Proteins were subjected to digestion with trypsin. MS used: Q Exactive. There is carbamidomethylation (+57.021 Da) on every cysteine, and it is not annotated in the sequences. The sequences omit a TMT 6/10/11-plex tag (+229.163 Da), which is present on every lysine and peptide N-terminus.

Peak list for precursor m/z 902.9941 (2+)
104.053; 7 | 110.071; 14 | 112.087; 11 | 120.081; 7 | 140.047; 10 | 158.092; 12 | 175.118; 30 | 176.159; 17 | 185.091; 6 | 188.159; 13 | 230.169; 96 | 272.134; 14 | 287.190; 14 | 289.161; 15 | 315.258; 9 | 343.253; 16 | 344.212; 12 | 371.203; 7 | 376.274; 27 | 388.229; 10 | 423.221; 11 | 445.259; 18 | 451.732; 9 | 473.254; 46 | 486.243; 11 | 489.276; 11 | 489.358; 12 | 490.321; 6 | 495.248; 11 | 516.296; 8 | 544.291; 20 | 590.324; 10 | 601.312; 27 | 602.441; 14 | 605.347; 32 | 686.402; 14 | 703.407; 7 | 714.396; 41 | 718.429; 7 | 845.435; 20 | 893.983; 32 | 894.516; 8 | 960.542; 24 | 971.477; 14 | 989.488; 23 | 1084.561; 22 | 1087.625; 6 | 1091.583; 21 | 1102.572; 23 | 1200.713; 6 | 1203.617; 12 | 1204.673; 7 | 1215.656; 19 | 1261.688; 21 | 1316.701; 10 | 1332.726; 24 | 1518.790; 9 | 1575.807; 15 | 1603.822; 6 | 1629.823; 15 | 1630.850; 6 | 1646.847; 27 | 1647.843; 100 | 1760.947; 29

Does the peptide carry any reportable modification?
None.

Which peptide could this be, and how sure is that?
GGEAGLMGSLLTTVGGR - 99%

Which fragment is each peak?
175.118: y1, 289.161: y3, 388.229: y4, 489.276: y5, 590.324: y6, 703.407: y7, 960.542: y10, 1091.583: y11, 1204.673: y12, 1261.688: y13, 1332.726: y14, 1518.790: y16, 287.190: b1, 344.212: b2, 473.254: b3, 544.291: b4, 601.312: b5, 714.396: b6, 845.435: b7, 989.488: b9, 1102.572: b10, 1215.656: b11, 1316.701: b12, 1630.850: b16, 158.092: y1-NH3, 272.134: y3-NH3, 371.203: y4-NH3, 971.477: b9-H2O, 1084.561: b10-H2O, 445.259: a3, 516.296: a4, 686.402: a6, 893.983: parent-H2O²⁺, 104.053: M immonium, 112.087: R-NH3 immonium, 230.169: cleaved tag

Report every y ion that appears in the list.
y1, y3, y4, y5, y6, y7, y10, y11, y12, y13, y14 and y16.

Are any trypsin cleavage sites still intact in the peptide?
The peptide contains none.

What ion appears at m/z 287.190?
What appears at m/z 287.190 is b1, namely the first residue (G), charge 1+.